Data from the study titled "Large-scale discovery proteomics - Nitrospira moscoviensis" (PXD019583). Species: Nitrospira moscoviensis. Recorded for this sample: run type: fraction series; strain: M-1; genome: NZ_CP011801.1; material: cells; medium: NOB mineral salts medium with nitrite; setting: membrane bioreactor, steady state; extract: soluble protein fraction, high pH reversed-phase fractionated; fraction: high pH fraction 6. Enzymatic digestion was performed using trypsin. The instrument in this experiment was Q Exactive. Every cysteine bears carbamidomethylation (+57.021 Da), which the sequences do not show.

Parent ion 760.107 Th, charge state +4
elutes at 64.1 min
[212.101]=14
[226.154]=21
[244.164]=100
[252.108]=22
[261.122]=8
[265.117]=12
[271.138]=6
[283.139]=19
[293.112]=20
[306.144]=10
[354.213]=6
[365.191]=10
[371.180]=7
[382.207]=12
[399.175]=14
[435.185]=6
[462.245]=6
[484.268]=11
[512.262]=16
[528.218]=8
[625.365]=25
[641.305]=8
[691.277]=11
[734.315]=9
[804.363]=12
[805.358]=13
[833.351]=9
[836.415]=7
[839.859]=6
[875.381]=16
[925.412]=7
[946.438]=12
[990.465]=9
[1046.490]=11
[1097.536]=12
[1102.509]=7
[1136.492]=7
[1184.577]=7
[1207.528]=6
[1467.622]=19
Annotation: y2 at 244.164, y6 at 625.365, y19^2+ at 1046.490, b3 at 306.144, b4 at 435.185, b8 at 833.351, b9 at 946.438, b24^3+ at 875.381, y2-H2O at 226.154, y10-NH3 at 1102.509, y16-NH3^2+ at 925.412, a8 at 805.358, internal-GGH at 252.108, internal-PNA at 283.139, internal-GGHI at 365.191, internal-PNAV at 382.207, internal-FGGH at 399.175, internal-PGAVH at 462.245
Peptide candidates:
#1 AAYEFGGHIPGAVHSTWHEYSDPNAVPK | 0.90
Elemental formula: C139H193N37O41 | Theoretical neutral mass: 3036.4155 Da | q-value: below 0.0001 | Taxon: Nitrospira moscoviensis | Order taken from the database: A1-Y3, F5-H8, P10-D22, P23-N24, A25-V26, P27-K28